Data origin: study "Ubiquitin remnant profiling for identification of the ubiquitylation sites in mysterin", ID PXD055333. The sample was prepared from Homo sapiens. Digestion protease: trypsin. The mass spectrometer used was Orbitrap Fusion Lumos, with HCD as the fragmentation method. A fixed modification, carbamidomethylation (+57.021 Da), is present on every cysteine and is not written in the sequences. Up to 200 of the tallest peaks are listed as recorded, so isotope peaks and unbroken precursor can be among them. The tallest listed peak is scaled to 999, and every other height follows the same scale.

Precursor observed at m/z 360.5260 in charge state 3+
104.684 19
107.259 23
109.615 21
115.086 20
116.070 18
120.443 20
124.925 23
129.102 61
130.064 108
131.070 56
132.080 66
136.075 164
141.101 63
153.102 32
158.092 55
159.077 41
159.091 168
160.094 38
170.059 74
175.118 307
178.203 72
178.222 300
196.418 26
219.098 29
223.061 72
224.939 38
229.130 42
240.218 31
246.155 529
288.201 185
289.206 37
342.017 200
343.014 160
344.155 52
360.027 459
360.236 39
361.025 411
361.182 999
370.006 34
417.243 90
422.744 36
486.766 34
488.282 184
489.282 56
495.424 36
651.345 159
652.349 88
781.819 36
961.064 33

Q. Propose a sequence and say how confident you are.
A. WK(gg)YAELR 99%

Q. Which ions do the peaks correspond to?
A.
* 175.118 = y1
* 288.201 = y2
* 417.243 = y3
* 488.282 = y4
* 651.345 = y5
* 158.092 = y1-NH3
* 136.075 = Y immonium
* 159.091 = W immonium
* 160.094 = W immonium 13C
* 289.206 = y2 13C
* 489.282 = y4 13C
* 652.349 = y5 13C

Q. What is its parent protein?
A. Unconventional myosin-VI (MYO6, Q9UM54), residues 1089 to 1095.

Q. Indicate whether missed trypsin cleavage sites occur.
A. No missed sites.

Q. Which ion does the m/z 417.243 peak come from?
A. m/z 417.243 is y3: the last 3 residues (ELR), charge 1+.

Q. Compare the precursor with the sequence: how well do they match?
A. The calculated m/z comes out at 360.5259, for an error of +0.2 ppm.